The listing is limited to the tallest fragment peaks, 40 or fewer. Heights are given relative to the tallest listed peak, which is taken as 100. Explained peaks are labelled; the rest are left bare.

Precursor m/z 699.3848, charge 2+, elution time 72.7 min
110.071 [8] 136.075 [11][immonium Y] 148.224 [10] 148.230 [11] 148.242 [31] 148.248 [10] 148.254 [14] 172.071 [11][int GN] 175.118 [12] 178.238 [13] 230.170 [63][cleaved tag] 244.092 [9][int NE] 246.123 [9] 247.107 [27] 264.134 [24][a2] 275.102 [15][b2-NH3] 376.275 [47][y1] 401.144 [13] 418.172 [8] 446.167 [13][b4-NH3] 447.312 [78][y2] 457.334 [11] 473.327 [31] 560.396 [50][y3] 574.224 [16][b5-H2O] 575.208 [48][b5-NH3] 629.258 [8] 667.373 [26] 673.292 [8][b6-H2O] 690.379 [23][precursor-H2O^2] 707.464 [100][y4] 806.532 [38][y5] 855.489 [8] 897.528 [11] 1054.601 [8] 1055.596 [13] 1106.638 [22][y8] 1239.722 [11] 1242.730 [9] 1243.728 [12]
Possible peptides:
1. QYGNEVFLAK[+229.1629] (confidence 99%)
Modifications: a TMT 6/10/11-plex tag on K10 | Precursor error: -0.2 ppm | Explained intensity: 65% | Cleavages seen: 6 of 9 | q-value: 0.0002 | Precursor neutral mass: 1396.755 Da | Order not fixed by the main ion series: Q1-Y2, G3-E5

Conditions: Origin (species): Felis catus. Sample conditions: material: kidney cortex. The protease used was trypsin. Instrument: Orbitrap Fusion Lumos.